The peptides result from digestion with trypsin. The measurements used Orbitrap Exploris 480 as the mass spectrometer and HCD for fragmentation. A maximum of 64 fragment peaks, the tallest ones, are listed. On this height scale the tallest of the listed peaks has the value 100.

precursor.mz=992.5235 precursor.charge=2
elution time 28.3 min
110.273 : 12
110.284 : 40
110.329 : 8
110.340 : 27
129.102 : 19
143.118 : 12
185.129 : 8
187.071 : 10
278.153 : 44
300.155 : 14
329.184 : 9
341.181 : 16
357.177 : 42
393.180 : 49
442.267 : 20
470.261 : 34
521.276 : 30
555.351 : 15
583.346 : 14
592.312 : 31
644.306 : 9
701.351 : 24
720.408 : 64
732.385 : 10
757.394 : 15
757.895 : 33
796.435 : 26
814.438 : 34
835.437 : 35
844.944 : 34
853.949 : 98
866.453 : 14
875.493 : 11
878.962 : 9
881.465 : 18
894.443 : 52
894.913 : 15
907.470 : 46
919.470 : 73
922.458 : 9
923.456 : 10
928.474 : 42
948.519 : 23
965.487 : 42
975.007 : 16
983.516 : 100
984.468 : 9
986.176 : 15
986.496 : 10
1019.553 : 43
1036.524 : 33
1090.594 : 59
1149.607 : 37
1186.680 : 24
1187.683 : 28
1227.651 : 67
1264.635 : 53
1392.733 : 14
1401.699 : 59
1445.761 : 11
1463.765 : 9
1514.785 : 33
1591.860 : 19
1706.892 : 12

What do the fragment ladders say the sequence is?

The precursor sits at m/z 992.5235 with charge 2+, so the neutral mass is 1983.032 Da.

Here is the y series, read from the C-terminus and starting from water plus a proton (19.018):
y2 278.153: +259.135 = a gap, perhaps K + M
y3 393.180: +115.027 = D
y4 521.276: +128.096 = K
y5 592.312: +71.036 = A
y6 720.408: +128.096 = K
y7 835.437: +115.029 = D
y8 948.519: +113.082 = L/I
y9 1019.553: +71.034 = A
y10 1090.594: +71.041 = A
y11 1227.651: +137.057 = H
y 1401.699: +174.048 = a gap, perhaps A + C, or S + S
y 1514.785: +113.086 = L/I
Step from the last y ion to MH+: 469.25 = residues not identified by this step

b ladder (N-terminus first), start = proton (1.007):
b 357.177: +356.170 = residues not identified by this step
b 470.261: +113.084 = L/I
b 583.346: +113.085 = L/I
b 757.394: +174.048 = a gap, perhaps A + C, or S + S
b 894.443: +137.049 = H
b 965.487: +71.044 = A
b 1036.524: +71.037 = A
b 1149.607: +113.083 = L/I
b 1264.635: +115.028 = D
b 1392.733: +128.098 = K
b 1463.765: +71.032 = A
b 1591.860: +128.095 = K
b 1706.892: +115.032 = D
Delta (MH+ - H2O - last b): 259.14 = a gap, perhaps K + M

So far the sequence reads <356.170>LL<174.048>HAALDKAKD<259.135>, with masses in place of the unread parts. L = Leu or Ile.

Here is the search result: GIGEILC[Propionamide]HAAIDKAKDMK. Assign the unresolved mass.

- GIGE: calculated 356.170, observed 356.170
- C[Propionamide]: calculated 174.046, observed 174.048
- MK: calculated 259.135, observed 259.135
Whole peptide: calculated 1983.028 Da, measured 1983.032.

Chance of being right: 0.90
Peak identities: {"y2": 278.153, "y3": 393.180, "y4": 521.276, "y5": 592.312, "y6": 720.408, "y7": 835.437, "y8": 948.519, "y9": 1019.553, "y10": 1090.594, "y11": 1227.651, "y12": 1401.699, "y12++": 701.351, "y13": 1514.785, "y13++": 757.895, "y14++": 814.438, "y15++": 878.962, "y16++": 907.470, "b4": 357.177, "b5": 470.261, "b6": 583.346, "b7": 757.394, "b8": 894.443, "b9": 965.487, "b10": 1036.524, "b11": 1149.607, "b12": 1264.635, "b13": 1392.733, "b14": 1463.765, "b14++": 732.385, "b15": 1591.860, "b15++": 796.435, "b16": 1706.892, "b16++": 853.949, "b17++": 919.470, "y1-H2O": 129.102, "b14-H2O": 1445.761, "b16-H2O++": 844.944, "a2": 143.118, "a4": 329.184, "a5": 442.267, "a6": 555.351, "a8": 866.453, "precursor-H2O++": 983.516, "int(AI)": 185.129, "int(GE)": 187.071, "int(IGE)": 300.155}